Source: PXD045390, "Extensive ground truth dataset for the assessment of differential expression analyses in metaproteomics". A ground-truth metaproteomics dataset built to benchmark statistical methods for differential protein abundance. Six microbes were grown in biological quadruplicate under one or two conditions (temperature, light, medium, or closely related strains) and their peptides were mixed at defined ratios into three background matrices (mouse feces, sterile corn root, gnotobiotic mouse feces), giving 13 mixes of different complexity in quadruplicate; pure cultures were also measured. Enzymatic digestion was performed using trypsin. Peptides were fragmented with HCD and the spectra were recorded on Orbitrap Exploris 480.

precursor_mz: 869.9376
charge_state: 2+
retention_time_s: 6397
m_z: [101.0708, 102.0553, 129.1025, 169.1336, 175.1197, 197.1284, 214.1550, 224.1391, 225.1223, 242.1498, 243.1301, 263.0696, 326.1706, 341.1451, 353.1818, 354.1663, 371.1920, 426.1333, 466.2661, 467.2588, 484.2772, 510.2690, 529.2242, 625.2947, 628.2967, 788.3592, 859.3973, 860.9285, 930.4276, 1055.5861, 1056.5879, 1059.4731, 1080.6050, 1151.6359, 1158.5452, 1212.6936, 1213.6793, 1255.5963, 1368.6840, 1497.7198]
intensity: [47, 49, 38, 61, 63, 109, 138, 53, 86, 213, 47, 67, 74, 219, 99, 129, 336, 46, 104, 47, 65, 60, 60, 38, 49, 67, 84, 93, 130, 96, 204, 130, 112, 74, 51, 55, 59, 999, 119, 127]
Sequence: QLELPVEAAYDYTAR
Confidence in the match: 99%
Could also be: none close
Mods: none
Backbone bonds with an ion: 11 of 14
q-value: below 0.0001
Observed mass: 1737.861 Da
Ions assigned: {"175.1197": "y1", "510.2690": "y4", "625.2947": "y5", "788.3592": "y6", "859.3973": "y7", "930.4276": "y8", "1059.4731": "y9", "1158.5452": "y10", "1255.5963": "y11", "628.2967": "y11^2+", "1368.6840": "y12", "1497.7198": "y13", "242.1498": "b2", "371.1920": "b3", "484.2772": "b4", "224.1391": "b2-H2O", "225.1223": "b2-NH3", "353.1818": "b3-H2O", "354.1663": "b3-NH3", "466.2661": "b4-H2O", "101.0708": "a1", "214.1550": "a2", "860.9285": "precursor-H2O^2+", "169.1336": "int PV-CO", "197.1284": "int PV", "326.1706": "int PVE", "102.0553": "immonium E"}